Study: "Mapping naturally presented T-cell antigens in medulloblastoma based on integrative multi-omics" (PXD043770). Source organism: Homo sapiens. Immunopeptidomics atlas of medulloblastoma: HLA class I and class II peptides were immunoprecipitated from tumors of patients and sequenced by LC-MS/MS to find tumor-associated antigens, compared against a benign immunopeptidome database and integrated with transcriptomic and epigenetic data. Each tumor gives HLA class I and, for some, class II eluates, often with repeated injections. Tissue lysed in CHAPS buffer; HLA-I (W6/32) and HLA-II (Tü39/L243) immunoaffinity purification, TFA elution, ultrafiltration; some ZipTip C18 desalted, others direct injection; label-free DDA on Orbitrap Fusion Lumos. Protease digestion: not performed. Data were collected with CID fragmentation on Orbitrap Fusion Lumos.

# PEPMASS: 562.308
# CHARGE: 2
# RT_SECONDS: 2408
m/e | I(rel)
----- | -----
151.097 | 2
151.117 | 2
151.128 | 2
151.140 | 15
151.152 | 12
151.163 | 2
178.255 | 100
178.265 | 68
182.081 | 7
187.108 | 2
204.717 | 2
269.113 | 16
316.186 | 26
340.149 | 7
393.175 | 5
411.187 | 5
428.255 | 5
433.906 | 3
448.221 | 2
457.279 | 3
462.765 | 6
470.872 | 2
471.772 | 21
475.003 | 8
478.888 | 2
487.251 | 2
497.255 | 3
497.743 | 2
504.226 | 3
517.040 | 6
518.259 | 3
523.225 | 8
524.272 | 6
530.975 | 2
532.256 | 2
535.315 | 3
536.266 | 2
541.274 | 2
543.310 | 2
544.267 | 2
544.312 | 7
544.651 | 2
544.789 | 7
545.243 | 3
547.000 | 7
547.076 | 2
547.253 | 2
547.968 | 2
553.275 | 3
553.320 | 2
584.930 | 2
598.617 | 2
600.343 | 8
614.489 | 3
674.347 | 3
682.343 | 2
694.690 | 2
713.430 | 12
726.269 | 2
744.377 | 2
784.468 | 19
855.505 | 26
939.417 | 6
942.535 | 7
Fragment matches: y1 +Y at 182.08, y2 +S at 269.11, y3 +A at 340.15, y4 +A at 411.19, y5 +L at 524.27, b5 at 600.34, b6 +L at 713.43, b7 +A at 784.47, b8 +A at 855.51, b8^2 at 428.26, b9 +S at 942.54, b9^2 at 471.77, y4-18 at 393.18, b9-18^2 at 462.77
Peptide call: TRTQILAASY [0.99]
Modifications: none; Share of listed intensity explained: 30%; Bond coverage: 5 of 9; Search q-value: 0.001; Taxon: Homo sapiens; Stretches of unproven order: T1-I5